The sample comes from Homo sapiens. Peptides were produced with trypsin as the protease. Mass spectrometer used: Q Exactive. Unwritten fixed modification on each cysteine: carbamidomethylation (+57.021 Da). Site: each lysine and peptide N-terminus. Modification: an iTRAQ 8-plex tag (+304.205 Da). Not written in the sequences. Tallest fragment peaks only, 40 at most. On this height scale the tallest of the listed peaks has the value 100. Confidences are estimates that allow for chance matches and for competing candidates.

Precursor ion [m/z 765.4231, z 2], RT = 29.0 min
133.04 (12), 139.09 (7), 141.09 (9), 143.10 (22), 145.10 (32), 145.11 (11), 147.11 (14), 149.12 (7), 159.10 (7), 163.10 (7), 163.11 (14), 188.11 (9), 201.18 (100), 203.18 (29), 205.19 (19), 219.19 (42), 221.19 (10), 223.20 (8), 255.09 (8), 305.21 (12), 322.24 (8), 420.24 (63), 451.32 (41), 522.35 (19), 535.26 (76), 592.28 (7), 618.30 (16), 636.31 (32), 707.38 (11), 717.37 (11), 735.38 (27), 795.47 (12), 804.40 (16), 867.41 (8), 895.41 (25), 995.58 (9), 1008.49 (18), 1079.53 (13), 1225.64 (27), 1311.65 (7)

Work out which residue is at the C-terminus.
That is lysine (K).

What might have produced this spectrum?
1. DDTVCLAK (99%)

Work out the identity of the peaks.
133.04 (imm(C(cam))) | 305.21 (whole tag) | 420.24 (b1) | 451.32 (y1) | 522.35 (y2) | 535.26 (b2) | 618.30 (b3-H2O) | 636.31 (b3) | 707.38 (a4) | 717.37 (b4-H2O) | 735.38 (b4) | 795.47 (y4) | 867.41 (a5) | 895.41 (b5) | 995.58 (y6) | 1008.49 (b6) | 1079.53 (b7)

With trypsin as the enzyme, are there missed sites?
Zero.